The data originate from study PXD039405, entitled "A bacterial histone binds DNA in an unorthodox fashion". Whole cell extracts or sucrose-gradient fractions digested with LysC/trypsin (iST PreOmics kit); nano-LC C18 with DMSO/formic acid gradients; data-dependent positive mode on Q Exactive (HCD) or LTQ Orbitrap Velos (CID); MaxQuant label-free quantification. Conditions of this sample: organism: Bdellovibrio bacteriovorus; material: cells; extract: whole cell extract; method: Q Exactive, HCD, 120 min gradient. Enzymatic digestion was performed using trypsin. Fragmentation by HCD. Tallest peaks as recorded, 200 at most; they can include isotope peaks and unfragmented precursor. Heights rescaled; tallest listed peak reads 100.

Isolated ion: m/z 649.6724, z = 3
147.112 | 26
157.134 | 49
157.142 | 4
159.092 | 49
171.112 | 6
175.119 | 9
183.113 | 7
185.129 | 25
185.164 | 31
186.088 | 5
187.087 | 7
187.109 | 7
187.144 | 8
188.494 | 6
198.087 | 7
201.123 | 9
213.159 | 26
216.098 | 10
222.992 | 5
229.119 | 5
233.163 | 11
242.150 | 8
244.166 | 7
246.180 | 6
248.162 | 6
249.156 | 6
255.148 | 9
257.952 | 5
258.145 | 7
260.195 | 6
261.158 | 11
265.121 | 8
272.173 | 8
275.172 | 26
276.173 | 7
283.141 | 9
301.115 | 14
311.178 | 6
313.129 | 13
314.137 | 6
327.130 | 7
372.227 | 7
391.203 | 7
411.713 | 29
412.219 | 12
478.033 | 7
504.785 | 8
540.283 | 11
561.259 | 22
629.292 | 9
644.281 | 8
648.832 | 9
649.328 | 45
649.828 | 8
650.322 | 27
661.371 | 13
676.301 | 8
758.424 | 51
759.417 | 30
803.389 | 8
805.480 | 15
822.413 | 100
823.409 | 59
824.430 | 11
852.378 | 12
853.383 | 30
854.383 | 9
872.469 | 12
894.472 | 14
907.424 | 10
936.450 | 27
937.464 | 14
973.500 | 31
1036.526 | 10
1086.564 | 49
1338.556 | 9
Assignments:
- y1, 147.112
- a2, 157.134
- b2, 185.129
- b3, 242.150
- y2, 246.180
- internal PGQ, 283.141
- internal GQD, 301.115
- y7++, 411.713
- y4, 540.283
- y7, 822.413
- y7 M+1, 823.409
- b9-H2O, 894.472
- y8, 936.450
Peptide: ALGQDVLTNVNPGQM[Oxidation]FVK 0.90
Calculated monoisotopic mass: 1945.9931 Da
Intensity explained: 31%
Bonds covered: 7 of 17
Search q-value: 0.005
From protein: Signal recognition particle protein (srp54, Q6ML93)
Location: 66-83